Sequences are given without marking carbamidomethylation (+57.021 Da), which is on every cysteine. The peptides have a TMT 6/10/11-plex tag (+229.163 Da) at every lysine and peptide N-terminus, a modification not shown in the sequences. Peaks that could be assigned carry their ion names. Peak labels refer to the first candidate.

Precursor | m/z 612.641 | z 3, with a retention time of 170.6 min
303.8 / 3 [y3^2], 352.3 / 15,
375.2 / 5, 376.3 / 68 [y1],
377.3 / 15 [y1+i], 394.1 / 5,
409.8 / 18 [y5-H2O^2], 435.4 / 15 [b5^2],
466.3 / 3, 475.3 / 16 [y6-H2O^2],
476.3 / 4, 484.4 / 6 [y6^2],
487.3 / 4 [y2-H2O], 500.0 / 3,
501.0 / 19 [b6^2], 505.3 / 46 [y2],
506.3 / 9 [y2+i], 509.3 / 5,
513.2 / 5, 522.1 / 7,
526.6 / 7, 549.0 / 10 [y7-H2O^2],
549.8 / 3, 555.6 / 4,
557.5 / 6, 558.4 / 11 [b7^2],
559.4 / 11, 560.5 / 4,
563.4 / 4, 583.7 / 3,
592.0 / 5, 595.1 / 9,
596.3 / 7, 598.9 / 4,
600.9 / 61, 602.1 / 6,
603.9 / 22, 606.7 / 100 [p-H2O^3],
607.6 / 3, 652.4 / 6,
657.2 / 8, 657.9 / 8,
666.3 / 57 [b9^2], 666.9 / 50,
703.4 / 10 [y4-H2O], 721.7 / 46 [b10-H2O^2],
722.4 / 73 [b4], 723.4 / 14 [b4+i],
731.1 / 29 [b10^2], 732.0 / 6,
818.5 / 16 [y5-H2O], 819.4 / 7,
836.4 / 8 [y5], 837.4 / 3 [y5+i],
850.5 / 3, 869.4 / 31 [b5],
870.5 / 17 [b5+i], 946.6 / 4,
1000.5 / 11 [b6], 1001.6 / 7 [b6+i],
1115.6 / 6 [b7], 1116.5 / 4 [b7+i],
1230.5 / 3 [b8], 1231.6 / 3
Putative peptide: DTLYFMDDTEK
Certainty: 99%
Elemental formula: C76[13C]8H128N14[15N]2O27S
Explained intensity: 69%
From protein: Long-chain fatty acid transport protein 2 (Slc27a2, P97524)
Protein positions: 590-600
Organism: Rattus norvegicus
Order not fixed by the main ion series: D1-Y4

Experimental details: This one is from Rattus norvegicus. The sample: strain: Han Wistar (RjHan:WI); time: 12 weeks on diet; diet: CDAA and CSAA animals mixed in one TMT plex. Cleaved with trypsin. Instrument: Orbitrap Fusion Lumos (fragmentation by CID). The fragment scans are low resolution (about ±0.5 m/z).